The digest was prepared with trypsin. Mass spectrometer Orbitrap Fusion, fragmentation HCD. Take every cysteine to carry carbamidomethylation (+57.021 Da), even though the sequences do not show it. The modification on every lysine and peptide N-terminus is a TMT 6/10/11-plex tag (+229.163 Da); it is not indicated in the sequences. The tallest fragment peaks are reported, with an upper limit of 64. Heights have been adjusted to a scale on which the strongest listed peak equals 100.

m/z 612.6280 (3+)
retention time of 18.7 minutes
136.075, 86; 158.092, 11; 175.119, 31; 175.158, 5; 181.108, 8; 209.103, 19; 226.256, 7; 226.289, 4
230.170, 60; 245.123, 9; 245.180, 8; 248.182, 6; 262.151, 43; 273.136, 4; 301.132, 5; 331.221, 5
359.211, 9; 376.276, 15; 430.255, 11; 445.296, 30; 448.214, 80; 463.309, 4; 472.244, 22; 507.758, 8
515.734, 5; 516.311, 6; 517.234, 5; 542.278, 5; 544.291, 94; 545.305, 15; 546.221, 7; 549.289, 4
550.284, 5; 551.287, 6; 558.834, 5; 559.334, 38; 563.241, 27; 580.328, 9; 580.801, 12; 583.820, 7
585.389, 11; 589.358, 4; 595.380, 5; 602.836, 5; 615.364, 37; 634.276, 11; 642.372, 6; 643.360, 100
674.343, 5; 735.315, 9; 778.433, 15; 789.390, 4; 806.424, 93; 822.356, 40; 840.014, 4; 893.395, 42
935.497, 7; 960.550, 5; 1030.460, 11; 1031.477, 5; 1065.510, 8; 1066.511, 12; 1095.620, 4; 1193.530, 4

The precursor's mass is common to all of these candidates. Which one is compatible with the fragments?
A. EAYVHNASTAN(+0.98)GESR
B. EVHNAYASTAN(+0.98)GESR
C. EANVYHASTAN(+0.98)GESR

Result: C, EANVYHASTAN(+0.98)GESR.

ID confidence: 99%
Interpreted peaks:
m/z 643.360: b4
m/z 544.291: b3
m/z 806.424: b5
m/z 136.075: Y immonium
m/z 448.214: y4
m/z 230.170: whole tag
m/z 262.151: y2
m/z 893.395: y9
m/z 822.356: y8
m/z 615.364: a4
m/z 175.119: y1
m/z 563.241: y5
m/z 472.244: b6++
m/z 209.103: int HA
m/z 778.433: a5
m/z 158.092: y1-NH3
m/z 1030.460: y10
m/z 430.255: b2
m/z 634.276: y6
m/z 359.211: b1
m/z 735.315: y7
m/z 245.123: y2-NH3
m/z 181.108: int HA-CO
m/z 507.758: b7++
m/z 546.221: y5-NH3
m/z 551.287: b8++
m/z 331.221: a1
m/z 515.734: y10++
m/z 542.278: b8-H2O++
m/z 1193.530: y11
m/z 789.390: b5-NH3